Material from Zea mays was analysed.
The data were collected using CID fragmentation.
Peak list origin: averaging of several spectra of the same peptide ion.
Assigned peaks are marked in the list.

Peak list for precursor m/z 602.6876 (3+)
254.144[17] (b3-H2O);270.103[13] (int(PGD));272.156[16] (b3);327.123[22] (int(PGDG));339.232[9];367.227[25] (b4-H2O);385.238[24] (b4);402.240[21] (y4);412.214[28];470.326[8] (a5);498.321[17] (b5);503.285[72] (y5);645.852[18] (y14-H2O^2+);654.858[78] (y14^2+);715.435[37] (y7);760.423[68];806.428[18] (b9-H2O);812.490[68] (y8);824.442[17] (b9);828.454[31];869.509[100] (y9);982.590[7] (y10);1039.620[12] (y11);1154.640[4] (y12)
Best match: AVTLIPGDGIGPLVTGAVR (prob. 0.99)
Intensity explained: 81%
Residues the ladder does not order: A1-T3, P6-G7, L13-V14, G16-R19